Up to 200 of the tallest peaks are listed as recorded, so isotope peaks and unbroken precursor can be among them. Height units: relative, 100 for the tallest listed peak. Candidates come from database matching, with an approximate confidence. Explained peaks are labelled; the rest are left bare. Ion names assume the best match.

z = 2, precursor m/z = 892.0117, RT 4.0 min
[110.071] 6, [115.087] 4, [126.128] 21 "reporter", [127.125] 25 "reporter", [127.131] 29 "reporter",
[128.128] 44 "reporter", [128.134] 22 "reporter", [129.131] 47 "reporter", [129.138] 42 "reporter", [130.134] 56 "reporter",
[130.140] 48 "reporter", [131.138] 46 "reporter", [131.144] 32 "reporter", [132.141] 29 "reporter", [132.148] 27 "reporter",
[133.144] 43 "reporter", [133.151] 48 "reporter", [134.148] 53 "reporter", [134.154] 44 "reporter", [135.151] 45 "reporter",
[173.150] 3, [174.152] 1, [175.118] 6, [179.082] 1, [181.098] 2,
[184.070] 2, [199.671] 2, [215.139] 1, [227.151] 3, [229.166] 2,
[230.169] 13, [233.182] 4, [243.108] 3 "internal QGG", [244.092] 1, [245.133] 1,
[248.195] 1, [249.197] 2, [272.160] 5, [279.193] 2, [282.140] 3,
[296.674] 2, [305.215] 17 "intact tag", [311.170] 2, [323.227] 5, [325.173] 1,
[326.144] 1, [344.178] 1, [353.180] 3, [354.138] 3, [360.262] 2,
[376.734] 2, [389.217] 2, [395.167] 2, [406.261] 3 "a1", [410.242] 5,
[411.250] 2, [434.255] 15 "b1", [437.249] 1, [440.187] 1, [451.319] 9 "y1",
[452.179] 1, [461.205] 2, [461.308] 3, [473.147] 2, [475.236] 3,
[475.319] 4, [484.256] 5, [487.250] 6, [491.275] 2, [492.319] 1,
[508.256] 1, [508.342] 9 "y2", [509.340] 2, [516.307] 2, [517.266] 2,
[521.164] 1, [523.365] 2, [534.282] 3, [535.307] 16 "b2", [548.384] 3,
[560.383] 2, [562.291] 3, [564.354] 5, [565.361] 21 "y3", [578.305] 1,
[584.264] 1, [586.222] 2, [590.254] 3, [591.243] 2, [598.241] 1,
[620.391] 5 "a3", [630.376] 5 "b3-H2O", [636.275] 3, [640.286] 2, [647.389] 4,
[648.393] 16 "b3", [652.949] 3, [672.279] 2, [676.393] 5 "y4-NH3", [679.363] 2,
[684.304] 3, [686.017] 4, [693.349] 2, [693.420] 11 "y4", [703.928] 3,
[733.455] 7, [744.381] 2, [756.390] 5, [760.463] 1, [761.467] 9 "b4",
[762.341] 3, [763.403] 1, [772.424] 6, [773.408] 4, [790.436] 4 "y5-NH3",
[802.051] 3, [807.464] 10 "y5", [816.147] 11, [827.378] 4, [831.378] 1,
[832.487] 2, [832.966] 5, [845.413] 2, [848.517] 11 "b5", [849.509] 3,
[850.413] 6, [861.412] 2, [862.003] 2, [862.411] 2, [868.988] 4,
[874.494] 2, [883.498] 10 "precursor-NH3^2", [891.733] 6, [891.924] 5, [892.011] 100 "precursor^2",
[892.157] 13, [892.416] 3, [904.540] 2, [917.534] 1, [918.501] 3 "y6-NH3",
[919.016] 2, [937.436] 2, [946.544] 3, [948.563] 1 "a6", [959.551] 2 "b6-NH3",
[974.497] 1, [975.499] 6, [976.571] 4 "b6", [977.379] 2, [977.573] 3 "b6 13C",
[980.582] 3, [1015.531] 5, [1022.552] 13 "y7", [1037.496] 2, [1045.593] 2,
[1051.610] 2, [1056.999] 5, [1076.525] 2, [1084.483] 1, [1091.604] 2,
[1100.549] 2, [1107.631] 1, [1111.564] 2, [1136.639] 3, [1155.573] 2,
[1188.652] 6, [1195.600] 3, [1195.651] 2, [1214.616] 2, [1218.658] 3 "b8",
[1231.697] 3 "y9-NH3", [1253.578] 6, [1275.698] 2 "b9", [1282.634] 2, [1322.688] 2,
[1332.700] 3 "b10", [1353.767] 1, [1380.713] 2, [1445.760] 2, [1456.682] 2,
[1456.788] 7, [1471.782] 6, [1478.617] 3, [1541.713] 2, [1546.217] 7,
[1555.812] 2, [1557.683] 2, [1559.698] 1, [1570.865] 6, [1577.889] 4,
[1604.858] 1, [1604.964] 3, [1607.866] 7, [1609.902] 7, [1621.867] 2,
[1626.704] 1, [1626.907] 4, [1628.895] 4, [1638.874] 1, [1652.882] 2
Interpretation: [TMTpro]-ETLLSQNQGGK[TMTpro] [0.99]
Modifications: a TMTpro tag on the N-terminus and a TMTpro tag on K11
Chemical formula: C64[13C]14H133N17[15N]4O25
Intensity explained: 69%
Backbone bonds with an ion: 10 of 10
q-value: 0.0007
Peptide ends: one end was not made by the enzyme

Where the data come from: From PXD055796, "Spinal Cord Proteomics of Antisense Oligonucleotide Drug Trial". Organism of origin: Homo sapiens. Recorded for this sample: run type: fraction series; material: spinal cord tissue; extract: high-pH reversed-phase peptide fraction; fraction: 87. Digestion: trypsin. Fragmentation by HCD; spectra measured on Orbitrap Astral.